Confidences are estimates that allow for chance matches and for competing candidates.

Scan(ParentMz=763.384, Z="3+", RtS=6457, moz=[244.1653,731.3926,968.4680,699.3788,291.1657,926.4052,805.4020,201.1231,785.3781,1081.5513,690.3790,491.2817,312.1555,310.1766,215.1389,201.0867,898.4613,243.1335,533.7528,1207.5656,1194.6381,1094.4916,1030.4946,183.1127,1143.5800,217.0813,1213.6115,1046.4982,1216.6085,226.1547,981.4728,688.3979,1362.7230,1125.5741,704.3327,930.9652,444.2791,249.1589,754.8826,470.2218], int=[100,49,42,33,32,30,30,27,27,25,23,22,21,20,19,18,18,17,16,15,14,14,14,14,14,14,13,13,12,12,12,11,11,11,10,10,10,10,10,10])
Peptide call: LSEAPSHGM(ox)PALLYDAQSIGSK
ID confidence: probable, 90%
Could also be: -
Molecular formula: C99H158N26O34S; Calculated monoisotopic mass: 2287.1154 Da; Bond coverage: 10 of 21; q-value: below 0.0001; Neutral mass: 2287.130 Da; Residues the ladder does not order: L1-S2, E3-M9, P10-A11, S18-I19, G20-K22
Peaks accounted for: y9 (968.4680); y3 (291.1657); b9 (926.4052); y8 (805.4020); b2 (201.1231); y10 (1081.5513); y7 (690.3790); y5 (491.2817); b3-H2O (312.1555); y6++ (310.1766); int EA (201.0867); b12 (1207.5656); y11 (1194.6381); b11 (1094.4916); b11-CH4SO (1030.4946); b2-H2O (183.1127); b12-CH4SO (1143.5800); int SE (217.0813); y13 (1362.7230); b7-H2O (704.3327)

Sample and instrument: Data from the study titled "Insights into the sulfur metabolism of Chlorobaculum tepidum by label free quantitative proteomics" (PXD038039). The sample comes from Chlorobaculum tepidum TLS. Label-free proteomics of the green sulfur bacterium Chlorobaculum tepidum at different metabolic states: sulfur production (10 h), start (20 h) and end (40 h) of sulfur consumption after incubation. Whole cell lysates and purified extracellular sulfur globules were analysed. Sample details: material: whole cell lysate; time: 20 hours post incubation. The peptides come from proteins digested with trypsin. The data were collected using HCD fragmentation.